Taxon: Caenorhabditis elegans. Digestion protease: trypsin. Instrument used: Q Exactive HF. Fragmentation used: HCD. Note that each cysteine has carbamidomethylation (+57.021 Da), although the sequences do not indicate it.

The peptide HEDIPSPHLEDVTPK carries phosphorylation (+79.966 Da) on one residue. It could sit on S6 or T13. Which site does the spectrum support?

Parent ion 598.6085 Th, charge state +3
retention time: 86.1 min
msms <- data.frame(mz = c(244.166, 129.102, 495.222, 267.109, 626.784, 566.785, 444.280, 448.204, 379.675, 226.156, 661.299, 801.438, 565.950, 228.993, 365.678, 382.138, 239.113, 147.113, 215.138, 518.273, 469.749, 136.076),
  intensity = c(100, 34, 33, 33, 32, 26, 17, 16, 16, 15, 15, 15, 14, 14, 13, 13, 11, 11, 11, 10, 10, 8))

It is on S6, making the peptide HEDIPS(+79.97)PHLEDVTPK. With the modification on S6 there is a fit to y4+ at 444.280, y9++ at 518.273 and y7+ at 801.438; with it on T13 there is not.

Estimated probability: 99%
Marked peaks:
129.102	y1-H2O+
147.113	y1+
226.156	y2-H2O+
239.113	a2+
244.166	y2+
267.109	b2+
379.675	b7-H3PO4++
382.138	b3+
444.280	y4+
448.204	b8-H3PO4++
469.749	y8++
495.222	b4+
518.273	y9++
565.950	precursor-H3PO4+++
626.784	b11-H3PO4++
661.299	b6-H3PO4+
801.438	y7+